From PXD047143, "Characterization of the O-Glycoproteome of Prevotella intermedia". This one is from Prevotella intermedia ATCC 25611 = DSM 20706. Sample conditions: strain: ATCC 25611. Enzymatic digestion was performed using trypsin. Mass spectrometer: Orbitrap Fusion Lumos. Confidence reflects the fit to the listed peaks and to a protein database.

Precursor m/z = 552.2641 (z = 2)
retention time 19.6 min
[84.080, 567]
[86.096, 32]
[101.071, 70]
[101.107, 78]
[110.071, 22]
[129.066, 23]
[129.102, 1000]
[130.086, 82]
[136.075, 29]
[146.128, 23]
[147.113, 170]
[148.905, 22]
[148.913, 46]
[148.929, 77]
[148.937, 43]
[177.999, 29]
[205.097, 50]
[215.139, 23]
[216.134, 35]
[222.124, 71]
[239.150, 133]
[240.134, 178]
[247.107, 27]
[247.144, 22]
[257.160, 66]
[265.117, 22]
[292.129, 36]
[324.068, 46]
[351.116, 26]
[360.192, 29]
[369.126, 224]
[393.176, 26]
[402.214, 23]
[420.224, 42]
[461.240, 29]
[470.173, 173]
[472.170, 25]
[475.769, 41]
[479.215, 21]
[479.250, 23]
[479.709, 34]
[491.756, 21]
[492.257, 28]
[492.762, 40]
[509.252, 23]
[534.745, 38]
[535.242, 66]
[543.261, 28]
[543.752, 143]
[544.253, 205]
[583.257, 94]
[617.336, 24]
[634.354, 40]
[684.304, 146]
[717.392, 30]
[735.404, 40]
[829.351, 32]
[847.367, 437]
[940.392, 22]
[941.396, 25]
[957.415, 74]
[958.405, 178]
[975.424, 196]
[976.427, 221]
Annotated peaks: y1 +K (147.113), y2 +C[+119.0041] (369.126), y3 +T (470.173), y4 +L (583.257), y4²⁺ (292.129), y5 +T (684.304), y6 +Y (847.367), y7 +Q (975.424), b2 +KQ (257.160), b3 +Y (420.224), b5 +TL (634.354), b6 +T (735.404), b7 +C[+119.0041] (957.415), b7²⁺ (479.215), y1-H2O (129.102), y1-NH3 (130.086), y2-H2O (351.116), y6-H2O (829.351), y7-NH3 (958.405), y7-NH3²⁺ (479.709), b2-H2O (239.150), b2-NH3 (240.134), b3-H2O (402.214), b6-H2O (717.392), b7-NH3 (940.392), a1 (101.107), p-H2O²⁺ (543.261), p-NH3²⁺ (543.752), int TL (215.139), int YT-H2O (247.107), int YT (265.117), int TC[+119.0041] (324.068), int QYT (393.176), int YTLT (479.250), immonium K-NH3 (84.080), immonium L/I (86.096), immonium Q (101.071), immonium Y (136.075), b7-NH3 M+1 (941.396), y7 M+1 (976.427)
Shortlist:
1) KQYTLTC[+119.0041]K	90%
PTMs: cysteinylation on C7; Elemental formula: C46H78N12O15S2; Calculated monoisotopic mass: 1102.5151 Da; Precursor mass error: -1.3 ppm; Share of listed intensity explained: 82%; Bonds covered: 7 of 7; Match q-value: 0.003; Neutral mass: 1102.514 Da; Residues whose order the peaks leave open: none